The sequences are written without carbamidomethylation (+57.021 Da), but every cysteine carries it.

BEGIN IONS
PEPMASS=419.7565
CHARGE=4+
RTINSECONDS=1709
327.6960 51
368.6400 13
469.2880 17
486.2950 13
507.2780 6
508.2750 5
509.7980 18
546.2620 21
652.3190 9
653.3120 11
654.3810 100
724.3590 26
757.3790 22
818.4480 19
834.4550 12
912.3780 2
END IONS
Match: LVRNRGALAALPPAEK
Probability correct: 55%
Precursor neutral mass: 1674.997 Da
Ion assignments:
* 327.6960 = y6^2
* 654.3810 = y6

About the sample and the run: Sample source (organism): Chlamydomonas reinhardtii. Recorded for this sample: material: purified mitochondria; extract: immunoprecipitation eluate. enzyme=trypsin. Instrument = Q Exactive.